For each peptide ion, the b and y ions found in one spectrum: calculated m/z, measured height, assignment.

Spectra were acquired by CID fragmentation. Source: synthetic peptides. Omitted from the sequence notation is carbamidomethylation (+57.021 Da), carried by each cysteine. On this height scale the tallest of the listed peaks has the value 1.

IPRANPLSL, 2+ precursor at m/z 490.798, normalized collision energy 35
425.251|1.000 = b_8++
762.462|0.842 = b_7
219.134|0.446 = y_2
381.735|0.429 = b_7++
325.193|0.236 = b_6++
552.325|0.231 = b_5
429.271|0.162 = y_4
434.256|0.125 = y_8++
849.494|0.115 = b_8
649.378|0.095 = b_6
867.505|0.040 = y_8
211.144|0.032 = b_2
438.282|0.032 = b_4
332.218|0.027 = y_3
770.452|0.015 = y_7
614.351|0.011 = y_6
543.314|0.010 = y_5
385.730|0.006 = y_7++
276.666|0.005 = b_5++

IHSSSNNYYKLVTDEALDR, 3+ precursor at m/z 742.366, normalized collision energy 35
819.384|1.000 = y_7
918.453|0.595 = y_8
1031.537|0.476 = y_9
251.150|0.430 = b_2
654.323|0.421 = b_11++
718.337|0.408 = y_6
603.310|0.356 = y_5
703.857|0.315 = b_12++
1066.459|0.273 = b_9
1025.990|0.244 = b_18++
811.894|0.223 = b_14++
580.320|0.188 = y_10++
903.396|0.181 = b_8
474.267|0.139 = y_4
661.851|0.135 = y_11++
1159.632|0.114 = y_10
597.781|0.104 = b_10++
900.942|0.098 = y_15++
338.182|0.088 = b_3
626.289|0.080 = b_6
290.146|0.074 = y_2
754.381|0.070 = b_13++
911.934|0.068 = b_16++
403.230|0.056 = y_3
1322.695|0.052 = y_11
1194.554|0.051 = b_10
968.476|0.047 = b_17++
516.272|0.045 = y_9++
857.426|0.043 = y_14++
302.158|0.039 = y_5++
512.246|0.032 = b_5
452.201|0.022 = b_8++
1800.876|0.019 = y_15
533.733|0.018 = b_9++
425.214|0.012 = b_4
410.196|0.011 = y_7++
1713.844|0.011 = y_14
1307.638|0.010 = b_11
1485.758|0.009 = y_12
1507.754|0.005 = b_13
743.383|0.002 = y_12++
213.111|0.002 = b_4++

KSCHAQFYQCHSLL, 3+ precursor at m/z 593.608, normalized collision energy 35
824.361|1.000 = b_13++
825.861|0.902 = y_13++
767.819|0.552 = b_12++
430.198|0.363 = b_7++
575.759|0.324 = b_9++
724.303|0.320 = b_11++
356.663|0.248 = b_6++
757.366|0.248 = y_6
920.429|0.235 = y_7
1067.498|0.174 = y_8
584.261|0.170 = b_5
629.308|0.160 = y_5
712.320|0.123 = b_6
633.800|0.102 = y_10++
655.774|0.101 = b_10++
469.277|0.089 = y_4
702.330|0.088 = y_11++
859.388|0.080 = b_7
782.345|0.071 = y_12++
460.718|0.070 = y_7++
245.186|0.066 = y_2
292.634|0.052 = b_5++
1022.451|0.034 = b_8
235.142|0.033 = y_4++
257.116|0.027 = b_4++
379.187|0.025 = y_6++
332.218|0.022 = y_3
598.282|0.018 = y_9++
315.157|0.014 = y_5++
376.165|0.013 = b_3
1195.556|0.013 = y_9
1266.594|0.011 = y_10
1150.510|0.006 = b_9
216.134|0.005 = b_2
1310.541|0.004 = b_10
1447.599|0.001 = b_11
1403.652|0.001 = y_11

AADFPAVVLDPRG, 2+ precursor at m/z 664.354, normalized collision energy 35
329.193|1.000 = y_3
923.531|0.979 = y_9
999.515|0.555 = b_10
884.488|0.390 = b_9
656.373|0.322 = y_6
444.220|0.274 = y_4
557.304|0.266 = y_5
771.404|0.236 = b_8
462.269|0.158 = y_9++
405.177|0.158 = b_4
535.803|0.126 = y_10++
258.108|0.124 = b_3
672.335|0.116 = b_7
755.441|0.111 = y_7
626.838|0.094 = b_12++
826.478|0.089 = y_8
573.267|0.068 = b_6
593.317|0.056 = y_11++
502.230|0.051 = b_5
378.224|0.040 = y_7++
1070.599|0.028 = y_10
1185.626|0.025 = y_11
328.690|0.004 = y_6++
232.140|0.004 = y_2
1096.567|0.002 = b_11
1252.668|0.001 = b_12

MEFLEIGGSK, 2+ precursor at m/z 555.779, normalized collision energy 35
850.467|1.000 = y_8
261.090|0.351 = b_2
703.398|0.258 = y_7
590.314|0.257 = y_6
408.159|0.176 = b_3
979.509|0.116 = y_9
461.272|0.116 = y_5
348.188|0.104 = y_4
521.243|0.085 = b_4
650.285|0.069 = b_5
763.370|0.053 = b_6
425.737|0.039 = y_8++
820.391|0.022 = b_7
291.166|0.021 = y_3
234.145|0.010 = y_2
964.444|0.009 = b_9
490.258|0.009 = y_9++
877.412|0.007 = b_8
295.661|0.002 = y_6++
231.140|0.002 = y_5++
352.203|0.001 = y_7++

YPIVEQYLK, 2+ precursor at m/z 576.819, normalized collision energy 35
495.287|1.000 = y_8++
779.430|0.632 = y_6
892.514|0.580 = y_7
680.361|0.362 = y_5
893.440|0.250 = b_7
261.123|0.146 = b_2
989.567|0.122 = y_8
374.207|0.100 = b_3
473.276|0.075 = b_4
551.319|0.072 = y_4
1006.524|0.068 = b_8
446.761|0.060 = y_7++
276.163|0.038 = y_4++
423.260|0.035 = y_3
730.377|0.032 = b_6
602.318|0.029 = b_5
260.197|0.021 = y_2
390.219|0.003 = y_6++

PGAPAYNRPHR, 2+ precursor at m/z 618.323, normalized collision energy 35
1061.528|1.000 = b_10
409.231|0.413 = y_3
827.416|0.406 = b_8
505.768|0.375 = y_8++
569.797|0.223 = y_10++
541.286|0.181 = y_9++
226.119|0.164 = b_3
531.267|0.112 = b_10++
557.272|0.099 = b_6
565.332|0.098 = y_4
175.119|0.080 = y_1
394.208|0.058 = b_5
414.212|0.053 = b_8++
679.375|0.052 = y_5
1010.528|0.043 = y_8
323.171|0.040 = b_4
842.438|0.035 = y_6
671.315|0.034 = b_7
457.241|0.020 = y_7++
462.738|0.016 = b_9++
924.469|0.014 = b_9
421.723|0.014 = y_6++
312.178|0.011 = y_2
1138.586|0.011 = y_10

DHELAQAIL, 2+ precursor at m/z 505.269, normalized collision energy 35
439.722|1.000 = b_8++
765.353|0.244 = b_7
383.180|0.099 = b_7++
878.437|0.068 = b_8
694.315|0.041 = b_6
245.186|0.022 = y_2
316.223|0.015 = y_3
566.257|0.014 = b_5
444.282|0.012 = y_4
495.220|0.011 = b_4
447.756|0.004 = y_8++
382.136|0.004 = b_3
515.319|0.002 = y_5
347.661|0.002 = b_6++
253.093|0.001 = b_2
628.403|0.001 = y_6
283.632|0.001 = b_5++
757.445|0.001 = y_7
248.114|0.001 = b_4++

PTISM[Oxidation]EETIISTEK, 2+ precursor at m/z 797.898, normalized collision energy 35
1283.604|1.000 = y_11
464.235|0.801 = y_4
1049.536|0.553 = y_9
577.319|0.514 = y_5
1131.560|0.425 = b_10
920.494|0.422 = y_8
1396.688|0.382 = y_12
690.403|0.299 = y_6
1018.476|0.258 = b_9
1196.572|0.249 = y_10
791.451|0.181 = y_7
642.305|0.163 = y_11++
675.302|0.156 = b_6
377.203|0.136 = y_3
905.392|0.107 = b_8
749.371|0.093 = y_13++
598.789|0.077 = y_10++
698.847|0.074 = y_12++
804.344|0.070 = b_7
312.192|0.064 = b_3
1218.592|0.060 = b_11
546.259|0.054 = b_5
1497.735|0.045 = y_13
399.224|0.044 = b_4
276.155|0.039 = y_2
1448.682|0.038 = b_13
525.272|0.018 = y_9++
1319.640|0.004 = b_12